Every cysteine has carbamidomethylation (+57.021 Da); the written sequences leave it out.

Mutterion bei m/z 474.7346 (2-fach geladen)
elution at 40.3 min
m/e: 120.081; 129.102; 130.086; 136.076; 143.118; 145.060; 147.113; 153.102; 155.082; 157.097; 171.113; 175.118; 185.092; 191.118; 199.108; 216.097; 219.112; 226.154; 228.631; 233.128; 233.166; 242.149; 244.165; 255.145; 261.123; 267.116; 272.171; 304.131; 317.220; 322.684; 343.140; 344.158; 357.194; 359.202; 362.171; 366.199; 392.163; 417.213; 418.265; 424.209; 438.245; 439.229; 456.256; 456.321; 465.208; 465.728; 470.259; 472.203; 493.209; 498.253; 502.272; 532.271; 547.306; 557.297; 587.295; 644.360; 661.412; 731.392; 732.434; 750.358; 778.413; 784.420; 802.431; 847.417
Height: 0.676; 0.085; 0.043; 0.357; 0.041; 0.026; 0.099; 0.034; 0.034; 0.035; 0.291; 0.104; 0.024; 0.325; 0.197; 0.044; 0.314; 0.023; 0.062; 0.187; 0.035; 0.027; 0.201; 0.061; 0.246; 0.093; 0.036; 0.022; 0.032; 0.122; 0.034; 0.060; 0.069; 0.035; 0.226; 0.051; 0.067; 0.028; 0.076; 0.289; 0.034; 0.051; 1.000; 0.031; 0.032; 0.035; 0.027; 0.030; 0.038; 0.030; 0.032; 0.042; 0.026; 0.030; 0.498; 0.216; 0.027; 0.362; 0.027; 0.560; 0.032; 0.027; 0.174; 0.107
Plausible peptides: {"TPYMPSPR": "99%"}
Modified residues: none; Calculated monoisotopic mass: 947.4535 Da; Error: +1.2 ppm; Bond coverage: 7 of 7; Source protein: C3H1-type domain-containing protein (AXG93_3217s1430, A0A176VZ11); Position in protein: 492-499; Protein's organism: Marchantia polymorpha; Precursor neutral mass: 947.455 Da
Fragment matches: [(136.076, "imm Y"), (157.097, "int PS-CO"), (171.113, "a(2)"), (175.118, "y(1)"), (185.092, "int PS"), (199.108, "b(2)"), (228.631, "y(4)^2"), (233.128, "int PY-CO"), (255.145, "y(2)-NH3"), (261.123, "int PY"), (272.171, "y(2)"), (344.158, "b(3)-H2O"), (359.202, "y(3)"), (362.171, "b(3)"), (392.163, "int PYM"), (424.209, "y(7)^2"), (438.245, "y(4)-H2O"), (439.229, "y(4)-NH3"), (456.256, "y(4)"), (465.728, "precursor-H2O^2"), (493.209, "b(4)"), (587.295, "y(5)"), (750.358, "y(6)"), (847.417, "y(7)")]

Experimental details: Organism(s): Marchantia polymorpha. Proteins were proteolysed with trypsin. The measurements used Q Exactive Plus as the mass spectrometer and HCD for fragmentation.